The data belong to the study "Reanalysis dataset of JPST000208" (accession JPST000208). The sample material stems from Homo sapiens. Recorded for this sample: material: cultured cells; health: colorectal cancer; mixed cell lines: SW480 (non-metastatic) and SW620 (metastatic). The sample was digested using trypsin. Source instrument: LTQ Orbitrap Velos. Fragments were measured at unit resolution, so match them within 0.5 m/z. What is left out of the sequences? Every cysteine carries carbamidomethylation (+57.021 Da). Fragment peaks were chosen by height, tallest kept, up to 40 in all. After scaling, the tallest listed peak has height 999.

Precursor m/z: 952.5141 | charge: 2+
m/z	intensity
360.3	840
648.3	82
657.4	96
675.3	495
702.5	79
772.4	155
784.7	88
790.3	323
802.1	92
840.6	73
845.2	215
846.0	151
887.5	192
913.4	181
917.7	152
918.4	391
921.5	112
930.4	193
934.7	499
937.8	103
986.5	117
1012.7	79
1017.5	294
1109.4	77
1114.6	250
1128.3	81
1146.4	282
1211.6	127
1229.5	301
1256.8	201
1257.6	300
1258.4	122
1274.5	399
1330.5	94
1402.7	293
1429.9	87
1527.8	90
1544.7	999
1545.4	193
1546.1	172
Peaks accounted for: y3 (360.3) | y6 (675.3) | y7-H2O (772.4) | y7 (790.3) | y14²⁺ (802.1) | b8 (887.5) | y8 (918.4) | b9 (986.5) | y9 (1017.5) | b10 (1114.6) | b11-H2O (1211.6) | b11 (1229.5) | y11 (1274.5) | y12 (1402.7) | b13 (1429.9) | b14-NH3 (1527.8) | b14 (1544.7)
ID: TISSLKQEVKDTVDGQR
Chance of being right: 0.99
PTMs: none; Chemical formula: C79H138N24O30; Share of listed intensity explained: 60%; From protein: GRIP1-associated protein 1 (GRIPAP1, Q4V328)